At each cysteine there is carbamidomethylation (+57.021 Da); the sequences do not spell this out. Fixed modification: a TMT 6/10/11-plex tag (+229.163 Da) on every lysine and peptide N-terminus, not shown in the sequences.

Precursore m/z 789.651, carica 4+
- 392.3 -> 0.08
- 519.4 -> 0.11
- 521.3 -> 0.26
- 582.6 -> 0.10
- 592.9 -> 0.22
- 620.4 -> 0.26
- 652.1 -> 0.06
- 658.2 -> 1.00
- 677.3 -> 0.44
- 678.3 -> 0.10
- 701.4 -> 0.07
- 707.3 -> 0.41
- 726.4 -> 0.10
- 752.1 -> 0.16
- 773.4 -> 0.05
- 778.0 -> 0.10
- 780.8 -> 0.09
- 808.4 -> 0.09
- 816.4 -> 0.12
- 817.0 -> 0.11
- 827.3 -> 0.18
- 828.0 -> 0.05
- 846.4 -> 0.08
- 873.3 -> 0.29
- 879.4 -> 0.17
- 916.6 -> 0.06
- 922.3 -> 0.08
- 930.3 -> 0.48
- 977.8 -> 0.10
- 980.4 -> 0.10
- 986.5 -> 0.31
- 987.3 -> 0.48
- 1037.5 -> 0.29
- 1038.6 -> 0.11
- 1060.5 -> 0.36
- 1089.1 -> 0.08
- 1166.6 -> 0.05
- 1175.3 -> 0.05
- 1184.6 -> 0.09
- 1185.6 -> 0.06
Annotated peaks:
y3: 392.3
y4: 521.3
y5: 620.4
y6: 677.3
y7: 808.4
y9: 980.4
y10: 1037.5
y10²⁺: 519.4
y11: 1184.6
y11²⁺: 592.9
y15²⁺: 827.3
b10²⁺: 582.6
b13²⁺: 752.1
b14²⁺: 816.4
b15²⁺: 873.3
b16²⁺: 930.3
b17²⁺: 986.5
b18²⁺: 1060.5
b19²⁺: 1089.1
b17-H2O²⁺: 977.8
y6+i: 678.3
y10+i: 1038.6
y11+i: 1185.6
ID: SIAAVLGANHPLEELNLFGN[Deamidated]GMGVEGCR (0.80)
Neutral mass: 3154.575 Da

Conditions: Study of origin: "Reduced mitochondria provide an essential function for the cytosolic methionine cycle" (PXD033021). Species of origin: Paratrimastix pyriformis. Recorded for this sample: material: cells; tmt channels: differential centrifugation subcellular fractions (LOPIT). The peptides come from proteins digested with trypsin. Fragmentation by CID; spectra measured on Orbitrap Fusion. Fragment masses are of low resolution, good to about 0.5 m/z.